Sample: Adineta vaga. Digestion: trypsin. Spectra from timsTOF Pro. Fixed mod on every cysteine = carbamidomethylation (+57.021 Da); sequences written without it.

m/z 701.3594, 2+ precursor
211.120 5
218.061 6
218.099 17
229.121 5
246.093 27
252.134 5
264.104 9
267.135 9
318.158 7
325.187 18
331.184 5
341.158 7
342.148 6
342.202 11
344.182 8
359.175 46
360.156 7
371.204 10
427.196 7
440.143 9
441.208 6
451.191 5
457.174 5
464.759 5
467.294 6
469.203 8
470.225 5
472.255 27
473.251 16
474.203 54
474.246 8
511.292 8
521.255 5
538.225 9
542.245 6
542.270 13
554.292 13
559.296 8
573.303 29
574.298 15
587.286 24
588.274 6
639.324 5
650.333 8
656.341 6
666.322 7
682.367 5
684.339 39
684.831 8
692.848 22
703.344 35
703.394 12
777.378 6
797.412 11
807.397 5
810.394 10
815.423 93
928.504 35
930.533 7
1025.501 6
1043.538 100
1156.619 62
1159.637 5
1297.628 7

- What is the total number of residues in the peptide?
  Residues: 12.

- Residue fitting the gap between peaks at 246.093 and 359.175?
  Peak-to-peak difference 113.082; matches leucine or isoleucine (L/I), residue mass 113.084.

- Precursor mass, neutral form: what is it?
  The value is 1400.704 Da, the product of (m/z − 1.00728) and 2.

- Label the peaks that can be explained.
  371.20 (y3) | 472.26 (y4) | 573.30 (y5) | 815.42 (y7) | 928.50 (y8) | 464.76 (y8^2) | 1043.54 (y9) | 1156.62 (y10) | 246.09 (b2) | 359.18 (b3) | 474.20 (b4) | 587.29 (b5) | 684.34 (y6-H2O) | 797.41 (y7-H2O) | 342.15 (b3-NH3) | 457.17 (b4-NH3) | 682.37 (b6-H2O) | 218.10 (a2) | 331.18 (a3) | 692.85 (parent-NH3^2) | 342.20 (internal LDL) | 344.18 (internal IET) | 427.20 (internal TTHS) | 469.20 (internal ETTH)

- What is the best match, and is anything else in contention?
  NMLDLIETTHSK 0.99